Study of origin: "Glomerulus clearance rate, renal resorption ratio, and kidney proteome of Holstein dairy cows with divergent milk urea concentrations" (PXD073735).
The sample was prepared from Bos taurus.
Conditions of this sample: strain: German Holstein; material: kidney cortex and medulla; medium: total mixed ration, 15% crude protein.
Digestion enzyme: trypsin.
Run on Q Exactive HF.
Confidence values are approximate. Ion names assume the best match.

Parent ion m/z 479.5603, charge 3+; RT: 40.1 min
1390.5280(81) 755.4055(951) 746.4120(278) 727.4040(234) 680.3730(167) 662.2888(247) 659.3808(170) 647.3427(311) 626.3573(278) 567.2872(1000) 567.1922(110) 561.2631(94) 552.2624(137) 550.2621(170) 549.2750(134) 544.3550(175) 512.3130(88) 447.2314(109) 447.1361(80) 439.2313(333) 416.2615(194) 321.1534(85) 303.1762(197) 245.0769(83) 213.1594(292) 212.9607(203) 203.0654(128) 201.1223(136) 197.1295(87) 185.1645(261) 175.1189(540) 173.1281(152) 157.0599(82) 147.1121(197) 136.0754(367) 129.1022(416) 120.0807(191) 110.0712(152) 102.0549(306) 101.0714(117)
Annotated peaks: immonium Q at 101.0714, immonium E at 102.0549, a2 at 173.1281, y1 at 175.1189, b2 at 201.1223, y2 at 303.1762, y3 at 416.2615, y6^2+ at 439.2313, internal SDED at 447.1361, y4 at 544.3550, y8-H2O^2+ at 552.2624, y8^2+ at 561.2631, y5 at 659.3808, y10^2+ at 662.2888
Proposed sequence: ISDEDW(diox)DKIQR - 90%
PTMs: dioxidation on W6 | Theoretical neutral mass: 1435.6579 Da | Error: +0.8 ppm | Matched intensity: 31% | Bond coverage: 9 of 10 | Neutral mass: 1435.659 Da